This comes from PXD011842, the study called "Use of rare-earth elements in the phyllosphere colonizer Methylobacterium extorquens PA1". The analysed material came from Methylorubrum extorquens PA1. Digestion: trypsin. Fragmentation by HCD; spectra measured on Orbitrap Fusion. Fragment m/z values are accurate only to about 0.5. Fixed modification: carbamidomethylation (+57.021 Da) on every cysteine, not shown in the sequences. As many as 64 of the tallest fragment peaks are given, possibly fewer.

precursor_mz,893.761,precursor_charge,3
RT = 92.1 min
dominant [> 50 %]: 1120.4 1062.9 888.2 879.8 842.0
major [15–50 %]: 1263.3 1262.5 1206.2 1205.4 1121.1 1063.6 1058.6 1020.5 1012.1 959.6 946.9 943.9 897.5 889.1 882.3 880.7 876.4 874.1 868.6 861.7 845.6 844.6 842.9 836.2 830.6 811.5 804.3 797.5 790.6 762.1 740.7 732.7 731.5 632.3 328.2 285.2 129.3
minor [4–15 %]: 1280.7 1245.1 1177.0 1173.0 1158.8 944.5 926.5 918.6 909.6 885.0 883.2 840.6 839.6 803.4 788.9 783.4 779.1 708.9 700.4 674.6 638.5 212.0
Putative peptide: (carb)-INGLDTHYMYRDVVDIVEACPR
Confidence: 80%
Could also be: something else (20%)
Annotation: 1120.4: y18++; 842.0: y21+++; 1062.9: y17++; 888.2: prec-H2O+++; 943.9: y15++; 1012.1: y16++; 1205.4: y20++; 844.6: y7; 328.2: b3; 1262.5: y21++; 632.3: y5; 731.5: y6; 129.3: a1; 959.6: y8; 811.5: b13++; 1058.6: y9; 762.1: b12++; 845.6: y7 isotope; 918.6: b15++; 909.6: b15-H2O++; 708.9: y17+++; 1177.0: y19++